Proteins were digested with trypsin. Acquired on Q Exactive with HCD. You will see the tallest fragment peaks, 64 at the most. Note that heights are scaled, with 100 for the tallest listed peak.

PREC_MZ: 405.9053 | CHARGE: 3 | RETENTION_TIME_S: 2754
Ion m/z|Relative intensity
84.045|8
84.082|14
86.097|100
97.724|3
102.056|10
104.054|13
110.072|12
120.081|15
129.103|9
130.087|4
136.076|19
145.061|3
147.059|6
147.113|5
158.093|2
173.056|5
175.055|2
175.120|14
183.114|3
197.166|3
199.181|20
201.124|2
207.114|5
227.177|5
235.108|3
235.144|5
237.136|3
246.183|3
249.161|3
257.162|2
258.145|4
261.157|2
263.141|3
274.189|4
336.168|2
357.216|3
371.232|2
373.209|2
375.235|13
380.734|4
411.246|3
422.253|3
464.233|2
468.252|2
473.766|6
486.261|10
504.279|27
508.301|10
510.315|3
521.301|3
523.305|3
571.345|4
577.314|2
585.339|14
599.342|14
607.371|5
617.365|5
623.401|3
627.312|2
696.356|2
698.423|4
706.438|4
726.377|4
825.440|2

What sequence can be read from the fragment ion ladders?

At charge 3+, a precursor m/z of 405.9053 gives a neutral mass of 1214.694 Da.

y series from the C-terminal end, starting value H2O + H+ (19.018):
y1 175.120: +156.102 = R
y2 274.189: +99.069 = V
y3 375.235: +101.046 = T
y4 504.279: +129.044 = E
y5 617.365: +113.086 = L/I
Taking the last y ion from MH+ leaves 598.34 = residues left unassigned

b series (read from the N-terminus; start 1.007, a proton):
b2 258.145: +257.138 = maybe E + K, or R + T; order not shown
b3 357.216: +99.071 = V
b4 486.261: +129.045 = E
b5 599.342: +113.081 = L/I

Putting the steps together: [257.138]VELLETVR. This is not a full sequence. Leu and Ile weigh the same, so both are written L.

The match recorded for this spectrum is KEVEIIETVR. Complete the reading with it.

The gap of 257.138 is KE, calculated 257.138.
Its calculated mass is 1214.687 Da, and the precursor gives 1214.694.

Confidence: 99%
Fragment ions: 84.045: imm(E-H2O); 84.082: imm(K-NH3); 86.097: imm(L/I); 102.056: imm(E); 158.093: y1-NH3; 175.120: y1; 183.114: int TV-H2O; 199.181: int II-CO; 201.124: int TV; 227.177: int II; 257.162: y2-NH3; 258.145: b2; 274.189: y2; 357.216: b3; 375.235: y3; 468.252: b4-H2O; 486.261: b4; 504.279: y4; 521.301: b9²⁺; 571.345: a5; 599.342: b5; 617.365: y5